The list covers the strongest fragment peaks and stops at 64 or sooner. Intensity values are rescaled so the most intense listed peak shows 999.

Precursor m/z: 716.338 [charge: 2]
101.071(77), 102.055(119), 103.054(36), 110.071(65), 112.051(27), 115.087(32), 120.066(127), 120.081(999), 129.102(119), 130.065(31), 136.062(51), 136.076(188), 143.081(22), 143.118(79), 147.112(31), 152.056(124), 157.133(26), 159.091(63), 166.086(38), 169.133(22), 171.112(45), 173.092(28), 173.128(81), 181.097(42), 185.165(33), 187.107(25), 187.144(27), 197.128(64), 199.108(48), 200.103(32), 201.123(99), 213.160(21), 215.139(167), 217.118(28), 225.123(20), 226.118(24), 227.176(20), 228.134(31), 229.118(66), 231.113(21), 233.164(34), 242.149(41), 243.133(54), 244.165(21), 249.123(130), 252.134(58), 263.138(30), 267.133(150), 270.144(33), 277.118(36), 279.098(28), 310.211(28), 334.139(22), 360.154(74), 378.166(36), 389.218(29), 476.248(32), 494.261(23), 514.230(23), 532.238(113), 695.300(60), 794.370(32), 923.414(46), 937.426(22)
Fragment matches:
* 120.066 = y1 +T
* 267.133 = y2 +F
* 243.133 = b2 +EL
* 937.426 = b8
* 249.123 = y2-H2O
* 378.166 = y3-H2O
* 225.123 = b2-H2O
* 494.261 = b5-H2O
* 102.055 = a1
* 215.139 = a2
* 171.112 = internal PT-CO
* 173.092 = internal TA
* 181.097 = internal PT-H2O
* 199.108 = internal PT
* 201.123 = internal VE-CO
* 229.118 = internal VE
* 252.134 = internal PTA-H2O
* 263.138 = internal YV
* 270.144 = internal PTA
* 277.118 = internal EF
* 279.098 = internal DY
* 334.139 = internal AFD
* 532.238 = internal PTAFD
* 695.300 = internal PTAFDY
* 120.081 = imm. F
* 136.076 = imm. Y
Best hit: ELPTAFDYVEFT (likely, 65%)

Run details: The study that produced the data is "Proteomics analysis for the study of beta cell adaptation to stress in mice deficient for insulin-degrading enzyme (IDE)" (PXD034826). The sample material stems from Mus musculus. Experimental condition: strain: NOD; material: pancreatic islets. Digested with trypsin. Spectrometer: timsTOF. The peak lists were processed by MaxQuant, which moves fragments of known charge to their 1+ m/z.